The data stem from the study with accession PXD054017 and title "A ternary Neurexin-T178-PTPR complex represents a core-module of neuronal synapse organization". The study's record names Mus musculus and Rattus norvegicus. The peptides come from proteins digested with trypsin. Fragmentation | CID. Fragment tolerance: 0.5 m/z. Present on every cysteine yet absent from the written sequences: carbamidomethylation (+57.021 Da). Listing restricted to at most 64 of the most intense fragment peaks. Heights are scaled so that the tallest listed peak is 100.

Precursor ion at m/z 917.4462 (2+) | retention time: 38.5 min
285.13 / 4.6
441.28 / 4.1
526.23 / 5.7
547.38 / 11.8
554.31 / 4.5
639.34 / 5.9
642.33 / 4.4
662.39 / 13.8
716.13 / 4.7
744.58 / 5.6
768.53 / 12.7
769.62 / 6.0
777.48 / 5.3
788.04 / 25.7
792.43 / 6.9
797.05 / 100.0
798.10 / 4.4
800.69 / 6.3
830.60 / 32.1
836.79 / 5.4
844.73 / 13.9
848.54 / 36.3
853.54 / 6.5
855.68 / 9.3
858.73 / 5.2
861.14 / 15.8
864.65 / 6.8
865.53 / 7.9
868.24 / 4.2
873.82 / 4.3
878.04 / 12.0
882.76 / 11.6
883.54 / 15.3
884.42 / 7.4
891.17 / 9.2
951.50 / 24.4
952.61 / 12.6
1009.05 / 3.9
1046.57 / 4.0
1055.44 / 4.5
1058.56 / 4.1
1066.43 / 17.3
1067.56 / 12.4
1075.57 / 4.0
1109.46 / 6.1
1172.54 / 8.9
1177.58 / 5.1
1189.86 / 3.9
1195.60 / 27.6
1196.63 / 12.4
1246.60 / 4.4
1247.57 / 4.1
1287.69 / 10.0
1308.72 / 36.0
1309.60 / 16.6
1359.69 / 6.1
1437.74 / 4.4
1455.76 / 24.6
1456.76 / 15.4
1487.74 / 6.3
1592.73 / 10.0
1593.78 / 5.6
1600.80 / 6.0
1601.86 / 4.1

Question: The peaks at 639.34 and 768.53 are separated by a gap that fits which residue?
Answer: Delta = 129.19; match: glutamate (E) (residue mass 129.04).

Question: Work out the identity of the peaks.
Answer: 547.38 = y5; 639.34 = b5; 662.39 = y6; 768.53 = b6; 769.62 = b6 isotope; 777.48 = y7; 788.04 = y14-18^2; 797.05 = y14^2; 844.73 = b15^2; 855.68 = a7; 861.14 = y15^2; 865.53 = b7-18; 883.54 = b7; 884.42 = b7 isotope; 951.50 = y9; 1066.43 = y10; 1067.56 = y10 isotope; 1172.54 = b10; 1177.58 = y11-18; 1195.60 = y11; 1196.63 = y11 isotope; 1287.69 = b11; 1308.72 = y12; 1309.60 = y12 isotope; 1437.74 = y13-18; 1455.76 = y13; 1456.76 = y13 isotope; 1487.74 = b13; 1592.73 = y14; 1593.78 = y14 isotope; 1600.80 = b14; 1601.86 = b14 isotope

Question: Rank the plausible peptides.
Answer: {"IKHFLEDSSDDAELSK": "99%"}

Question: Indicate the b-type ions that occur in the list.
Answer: b5, b6, b7, b10, b11, b13, b14 and b15.

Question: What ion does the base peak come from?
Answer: What appears at m/z 797.05 is y14^2, namely the last 14 residues (HFLEDSSDDAELSK), charge 2+.

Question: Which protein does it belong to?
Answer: Septin-4 (Septin4, P28661, Mus musculus), residues 21 to 36.

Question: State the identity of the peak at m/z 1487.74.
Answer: Peak at m/z 1487.74, assigned b13: the first 13 residues (IKHFLEDSSDDAE), charge 1+.